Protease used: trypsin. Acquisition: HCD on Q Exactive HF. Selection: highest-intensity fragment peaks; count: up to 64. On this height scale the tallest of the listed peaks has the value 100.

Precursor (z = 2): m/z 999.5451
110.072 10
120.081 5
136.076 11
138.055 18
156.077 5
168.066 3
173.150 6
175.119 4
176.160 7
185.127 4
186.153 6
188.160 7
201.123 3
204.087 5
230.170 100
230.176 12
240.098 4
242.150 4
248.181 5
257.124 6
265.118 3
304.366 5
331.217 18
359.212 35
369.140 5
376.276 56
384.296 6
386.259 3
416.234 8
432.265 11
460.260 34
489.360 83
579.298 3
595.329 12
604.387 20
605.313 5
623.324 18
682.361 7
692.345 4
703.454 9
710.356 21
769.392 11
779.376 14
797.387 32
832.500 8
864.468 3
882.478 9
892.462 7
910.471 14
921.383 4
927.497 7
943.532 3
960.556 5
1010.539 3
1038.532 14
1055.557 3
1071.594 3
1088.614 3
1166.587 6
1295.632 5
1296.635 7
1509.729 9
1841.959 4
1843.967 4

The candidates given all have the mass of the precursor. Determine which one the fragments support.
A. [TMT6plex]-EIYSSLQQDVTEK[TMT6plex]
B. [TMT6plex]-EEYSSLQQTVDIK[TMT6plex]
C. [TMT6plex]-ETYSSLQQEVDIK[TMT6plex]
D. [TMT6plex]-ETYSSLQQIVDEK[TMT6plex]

C, which is [TMT6plex]-ETYSSLQQEVDIK[TMT6plex]. Totals of matched b and y ions: 4 for A, 7 for B, 17 for C and 12 for D.

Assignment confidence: almost certain
What each peak is:
136.076 imm(Y)
201.123 internal-SL
230.170 cleaved tag
242.150 internal-LQ
257.124 internal-QQ
265.118 internal-TY
331.217 a1
359.212 b1
376.276 y1
432.265 a2
460.260 b2
489.360 y2
595.329 a3
604.387 y3
605.313 b3-18
623.324 b3
682.361 a4
692.345 b4-18
703.454 y4
710.356 b4
769.392 a5
779.376 b5-18
797.387 b5
832.500 y5
882.478 a6
892.462 b6-18
910.471 b6
943.532 y6-17
960.556 y6
1010.539 a7
1038.532 b7
1071.594 y7-17
1088.614 y7
1166.587 b8
1295.632 b9
1296.635 b9 iso1
1509.729 b11